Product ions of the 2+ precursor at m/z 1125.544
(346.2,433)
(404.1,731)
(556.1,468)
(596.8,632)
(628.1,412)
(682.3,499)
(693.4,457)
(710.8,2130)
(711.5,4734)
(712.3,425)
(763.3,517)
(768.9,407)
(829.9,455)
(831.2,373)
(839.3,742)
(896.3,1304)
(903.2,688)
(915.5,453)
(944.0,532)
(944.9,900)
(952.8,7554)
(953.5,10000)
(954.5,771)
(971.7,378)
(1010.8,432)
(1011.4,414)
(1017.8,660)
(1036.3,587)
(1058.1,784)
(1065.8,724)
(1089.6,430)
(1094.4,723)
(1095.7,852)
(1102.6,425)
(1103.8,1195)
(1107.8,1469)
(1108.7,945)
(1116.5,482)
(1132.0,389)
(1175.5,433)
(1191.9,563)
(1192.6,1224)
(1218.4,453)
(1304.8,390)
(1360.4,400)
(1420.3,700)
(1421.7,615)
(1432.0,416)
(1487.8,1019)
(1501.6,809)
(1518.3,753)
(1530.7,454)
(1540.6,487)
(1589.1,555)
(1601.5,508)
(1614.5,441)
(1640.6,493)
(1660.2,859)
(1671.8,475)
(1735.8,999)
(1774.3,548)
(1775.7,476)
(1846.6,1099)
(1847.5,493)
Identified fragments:
  404.1 y4
  763.3 y7 +MVE
  1192.6 y11
  596.8 y11^2
  710.8 y13^2 +VE
  839.3 y16^2 +AAD
  896.3 y17^2 +N
  952.8 y18^2 +L
  346.2 b3 +MVD
  1487.8 b14
  1846.6 b17 +MVE
  1175.5 y11-NH3
  556.1 b5-NH3
  1601.5 b15-NH3
  1116.5 prec-H2O^2
  1847.5 b17 isotope
Best candidate: MVDLNAADVEAAMRMVEGTAR
Match probability: 0.90
Mods: none
Formula: C91H156N28O32S3
Calculated mass: 2249.0603 Da
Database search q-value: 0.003
Species: Trichococcus patagoniensis
Precursor neutral mass: 2249.073 Da

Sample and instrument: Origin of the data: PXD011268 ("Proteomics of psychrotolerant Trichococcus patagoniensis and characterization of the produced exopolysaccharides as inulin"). Taxon: Trichococcus patagoniensis. Experimental condition: strain: DSM 18806T; material: cells; treatment: growth at 0 °C; extract: French press lysate, in-gel tryptic digest; fraction: gel slice d. The digest was prepared with trypsin. Setup: LTQ Orbitrap, CID. Fragment m/z values are accurate only to about 0.5.